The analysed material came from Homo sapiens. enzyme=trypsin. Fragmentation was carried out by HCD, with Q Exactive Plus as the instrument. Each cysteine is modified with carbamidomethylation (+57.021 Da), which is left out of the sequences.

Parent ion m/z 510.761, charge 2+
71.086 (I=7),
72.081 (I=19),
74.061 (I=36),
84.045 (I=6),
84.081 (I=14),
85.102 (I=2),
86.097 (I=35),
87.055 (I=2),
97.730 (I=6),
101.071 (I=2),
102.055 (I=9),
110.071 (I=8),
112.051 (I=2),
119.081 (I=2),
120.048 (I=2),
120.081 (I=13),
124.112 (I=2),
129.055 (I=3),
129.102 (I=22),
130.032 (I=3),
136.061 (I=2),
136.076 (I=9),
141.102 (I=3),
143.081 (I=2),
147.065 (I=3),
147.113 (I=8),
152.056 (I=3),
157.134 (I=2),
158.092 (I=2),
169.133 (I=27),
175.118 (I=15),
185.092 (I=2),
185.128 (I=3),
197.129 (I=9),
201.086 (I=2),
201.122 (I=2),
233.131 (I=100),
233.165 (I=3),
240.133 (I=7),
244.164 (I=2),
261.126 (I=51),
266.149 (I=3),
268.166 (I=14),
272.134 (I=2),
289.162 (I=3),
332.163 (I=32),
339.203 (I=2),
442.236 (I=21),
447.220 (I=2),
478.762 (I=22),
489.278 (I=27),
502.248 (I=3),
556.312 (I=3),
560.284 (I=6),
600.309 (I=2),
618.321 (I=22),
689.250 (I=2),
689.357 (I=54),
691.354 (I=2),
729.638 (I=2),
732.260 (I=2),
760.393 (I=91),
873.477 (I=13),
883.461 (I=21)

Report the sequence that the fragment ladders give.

The uncharged mass of the precursor at m/z 510.761 (2+) is 1019.507 Da.

y series, read from the C-terminus, beginning at water plus a proton (19.018):
y1 175.118: +156.100 = R
y2 289.162: +114.044 = N
y4 489.278: +200.116 = a mass that would fit L/I + S, or T + V
y5 618.321: +129.043 = E
y6 689.357: +71.036 = A
y7 760.393: +71.036 = A
y8 873.477: +113.084 = L/I
What is left from the last y ion to MH+: 147.04 = M(+15.99)

b series, read from the N-terminus, beginning at a proton (1.007):
b2 261.126: +260.119 = a mass that would fit L/I + M(+15.99), or P + Y
b3 332.163: +71.037 = A

So far the sequence reads M[Oxidation]LAAE{200.116}NR, with masses in place of the unread parts. Mass does not tell L from I, so L stands for either.

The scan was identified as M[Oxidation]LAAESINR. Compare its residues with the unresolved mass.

SI accounts for the 200.116 gap (calc. 200.116).
The peptide's calculated mass is 1019.507 Da.

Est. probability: 99%
What each peak is:
* 84.05 = imm. E-H2O
* 86.10 = imm. L/I
* 87.06 = imm. N
* 102.06 = imm. E
* 120.05 = a(1)
* 143.08 = int AA
* 157.13 = int LA-CO
* 158.09 = y(1)-NH3
* 175.12 = y(1)
* 185.13 = int LA
* 197.13 = b(2)-CH4SO
* 201.09 = int AE
* 201.12 = int SI
* 233.13 = a(2)
* 261.13 = b(2)
* 268.17 = b(3)-CH4SO
* 272.13 = y(2)-NH3
* 289.16 = y(2)
* 332.16 = b(3)
* 339.20 = b(4)-CH4SO
* 478.76 = p-CH4SO^2
* 489.28 = y(4)
* 502.25 = p-NH3^2
* 600.31 = y(5)-H2O
* 618.32 = y(5)
* 689.36 = y(6)
* 760.39 = y(7)
* 873.48 = y(8)